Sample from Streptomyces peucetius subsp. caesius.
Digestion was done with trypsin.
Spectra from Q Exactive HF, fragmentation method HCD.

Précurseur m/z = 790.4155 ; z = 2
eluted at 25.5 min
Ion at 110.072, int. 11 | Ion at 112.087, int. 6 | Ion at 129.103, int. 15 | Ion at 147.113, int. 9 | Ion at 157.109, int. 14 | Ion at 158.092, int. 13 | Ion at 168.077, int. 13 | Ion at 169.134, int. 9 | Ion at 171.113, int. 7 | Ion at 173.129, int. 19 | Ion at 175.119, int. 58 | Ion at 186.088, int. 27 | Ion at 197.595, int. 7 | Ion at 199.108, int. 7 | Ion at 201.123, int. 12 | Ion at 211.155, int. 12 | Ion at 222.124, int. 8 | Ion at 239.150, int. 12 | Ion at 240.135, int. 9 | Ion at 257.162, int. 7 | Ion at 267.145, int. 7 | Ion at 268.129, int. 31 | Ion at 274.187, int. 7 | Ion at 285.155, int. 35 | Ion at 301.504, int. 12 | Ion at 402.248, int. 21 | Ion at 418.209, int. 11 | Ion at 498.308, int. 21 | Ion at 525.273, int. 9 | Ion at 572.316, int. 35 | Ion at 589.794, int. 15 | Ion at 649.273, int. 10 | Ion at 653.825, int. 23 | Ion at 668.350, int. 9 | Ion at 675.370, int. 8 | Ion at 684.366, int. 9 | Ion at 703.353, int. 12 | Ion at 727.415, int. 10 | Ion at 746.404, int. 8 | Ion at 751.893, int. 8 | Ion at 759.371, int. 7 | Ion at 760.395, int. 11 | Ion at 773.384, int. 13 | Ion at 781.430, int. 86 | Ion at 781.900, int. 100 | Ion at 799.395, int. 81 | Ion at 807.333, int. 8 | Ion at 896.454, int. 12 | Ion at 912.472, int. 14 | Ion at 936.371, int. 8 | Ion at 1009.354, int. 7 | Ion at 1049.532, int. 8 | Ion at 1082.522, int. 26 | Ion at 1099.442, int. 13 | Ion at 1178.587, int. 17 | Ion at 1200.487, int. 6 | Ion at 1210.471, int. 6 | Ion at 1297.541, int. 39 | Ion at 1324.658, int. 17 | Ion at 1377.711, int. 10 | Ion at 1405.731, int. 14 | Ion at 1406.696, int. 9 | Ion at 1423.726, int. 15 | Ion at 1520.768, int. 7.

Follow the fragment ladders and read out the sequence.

A precursor at m/z 790.4155 with charge 2+ means a neutral mass of 1578.816 Da.

From a start of water plus a proton (19.018), the y ions read from the C-terminal end:
y1 175.119: +156.101 = R
y2 274.187: +99.068 = V
y3 402.248: +128.061 = Q
y5 668.350: +266.102 = a gap that fits E + H (order open)
y6 781.430: +113.080 = L/I
y7 896.454: +115.024 = D
y? 1082.522: +186.068 = a gap that fits W, or A + D, or E + G (order open)
y? 1324.658: +242.136 = a gap that fits E + L/I, or K + N (order open)
y? 1423.726: +99.068 = V
How far from the last y ion to MH+? 156.10 = R

b series, read from the N-terminus, beginning at a proton (1.007):
b? 498.308: +497.301 = an unread stretch
b? 684.366: +186.058 = a gap that fits A + D, or E + G (order open)
b? 799.395: +115.029 = D
b? 912.472: +113.077 = L/I
b? 1049.532: +137.060 = H
b? 1178.587: +129.055 = E
b? 1405.731: +227.144 = a gap that fits A + R, or K + V, or L/I + N, or Q + V (order open)
Taking water and the last b ion from MH+ leaves 156.08 = R

Result: RV<gap 242.136><gap 186.058>DLHEQVR, incomplete where a mass is shown. L stands for leucine or isoleucine, which have the same mass.

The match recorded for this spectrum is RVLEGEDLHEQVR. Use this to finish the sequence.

242.136 = LE (calculated 242.127)
186.058 = GE (calculated 186.064)
Total: 1578.811 Da calculated, 1578.816 Da from the precursor.

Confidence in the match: very high
Assigned peaks:
110.07  imm. H
112.09  imm. R-NH3
157.11  y1-H2O
158.09  y1-NH3
175.12  y1
239.15  b2-NH3
257.16  y2-NH3
274.19  y2
402.25  y3
498.31  b4
525.27  b9^2
589.79  b10^2
653.83  b11^2
668.35  y5
684.37  b6
703.35  b12^2
781.43  y6
781.90  prec-NH3^2
799.40  b7
896.45  y7
912.47  b8
1049.53  b9
1082.52  y9
1178.59  b10
1324.66  y11
1377.71  a12
1405.73  b12
1406.70  y12-NH3
1423.73  y12
Apparently also in the isolation window: QGVPTYEC(cam)NEDAAK (2+, m/z 791.35): y1 147.11, b2 186.09, b3 285.16, y7 807.33, y8 936.37, y9 1099.44, y10 1200.49, y11 1297.54